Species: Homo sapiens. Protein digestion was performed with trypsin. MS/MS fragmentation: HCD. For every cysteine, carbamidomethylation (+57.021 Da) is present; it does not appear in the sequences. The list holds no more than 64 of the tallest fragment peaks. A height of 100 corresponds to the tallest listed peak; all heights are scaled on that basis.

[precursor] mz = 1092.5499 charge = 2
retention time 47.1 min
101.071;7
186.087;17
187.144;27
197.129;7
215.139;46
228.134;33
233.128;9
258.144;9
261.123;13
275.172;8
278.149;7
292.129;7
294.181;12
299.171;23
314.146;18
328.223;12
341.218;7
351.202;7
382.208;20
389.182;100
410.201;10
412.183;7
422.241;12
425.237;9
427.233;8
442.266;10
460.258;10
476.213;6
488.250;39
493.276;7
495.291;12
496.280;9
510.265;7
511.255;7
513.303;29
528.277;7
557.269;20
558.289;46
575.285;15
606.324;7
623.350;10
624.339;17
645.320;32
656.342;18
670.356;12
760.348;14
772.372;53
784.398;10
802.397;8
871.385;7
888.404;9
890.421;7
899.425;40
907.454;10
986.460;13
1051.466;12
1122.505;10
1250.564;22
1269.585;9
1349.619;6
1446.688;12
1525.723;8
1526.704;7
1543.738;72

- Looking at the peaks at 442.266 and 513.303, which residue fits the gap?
  Observed 71.037, residue mass 71.037, matched to alanine (A).

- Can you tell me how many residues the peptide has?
  Residues: 21.

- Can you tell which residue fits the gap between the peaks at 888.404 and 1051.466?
  The interval measures 163.062 and matches tyrosine (Y), residue mass 163.063.

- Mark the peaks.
    1543.738 y15
  772.372 y15(2+)
  558.289 y5
  215.139 b2
  228.134 internal LN
  645.320 y6
  513.303 b5
  187.144 a2
  299.171 internal LNA
  1250.564 y12
  314.146 internal NAQ
  186.087 internal NA
  624.339 b6-NH3
  760.348 y7
  328.223 b3
  1051.466 y9
  422.241 internal QPPV
  495.291 b5-H2O
  1446.688 y14
  294.181 internal PPV
  1122.505 y10
  623.350 b6-H2O
  442.266 b4
  496.280 b5-NH3
  888.404 y8
  425.237 b4-NH3
  258.144 y2-NH3
  275.172 y2
  1525.723 y15-H2O
  427.233 internal LNAQ
  101.071 Q immonium
  412.183 internal PGEQ
  1526.704 y15-NH3
  341.218 internal LLN
  871.385 y8-NH3
  292.129 internal YQ
  351.202 internal PPVG
  493.276 internal PPVGAA
  197.129 b2-H2O

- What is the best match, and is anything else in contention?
  TLLNAQPPVGAAYQDSPGEQK (confident)

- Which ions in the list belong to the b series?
  b2, b3, b4 and b5.

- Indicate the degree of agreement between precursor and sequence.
  theoretical_mz=1092.5502; error=-0.3 ppm.